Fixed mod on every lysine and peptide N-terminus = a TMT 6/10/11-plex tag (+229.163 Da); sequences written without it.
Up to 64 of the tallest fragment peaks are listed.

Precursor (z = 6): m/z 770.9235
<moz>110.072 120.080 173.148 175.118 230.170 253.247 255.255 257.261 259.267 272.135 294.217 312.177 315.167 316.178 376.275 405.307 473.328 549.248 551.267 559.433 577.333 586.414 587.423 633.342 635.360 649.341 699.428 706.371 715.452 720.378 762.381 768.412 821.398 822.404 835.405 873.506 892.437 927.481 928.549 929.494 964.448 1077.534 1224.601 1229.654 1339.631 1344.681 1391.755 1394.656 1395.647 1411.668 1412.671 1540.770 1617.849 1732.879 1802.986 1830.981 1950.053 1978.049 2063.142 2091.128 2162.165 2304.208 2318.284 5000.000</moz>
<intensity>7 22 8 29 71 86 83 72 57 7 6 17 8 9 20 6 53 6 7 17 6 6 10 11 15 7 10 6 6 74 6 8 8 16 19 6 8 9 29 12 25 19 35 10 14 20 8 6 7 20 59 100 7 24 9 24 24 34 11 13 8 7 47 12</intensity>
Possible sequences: {"KPEDWDDKEFIPDPEDKKPEGYDDIPK": 0.90}
Modifications: only the fixed ones
Error: +2.4 ppm
Explained intensity: 31%
Bonds covered: 11 of 26
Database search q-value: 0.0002
Protein match: Calreticulin (KIW84_064128, A0A9D4WAS3)
Neutral mass: 4619.497 Da
Peaks accounted for:
120.080,imm. F
230.170,whole tag
294.217,b1++
376.275,y1
473.328,y2
559.433,a1
586.414,y3
587.423,b1
768.412,b13+++
928.549,b4
1229.654,b6
1344.681,b7
1802.986,a9
1830.981,b9
1950.053,a10
1978.049,b10
2063.142,a11
2091.128,b11
2318.284,y14

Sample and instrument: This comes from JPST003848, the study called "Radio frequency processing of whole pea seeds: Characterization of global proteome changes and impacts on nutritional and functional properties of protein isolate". Sample: Lathyrus oleraceus subsp. oleraceus. Experimental condition: material: seed protein isolate. The digesting enzyme was trypsin. Tandem mass spectra were obtained on Q Exactive.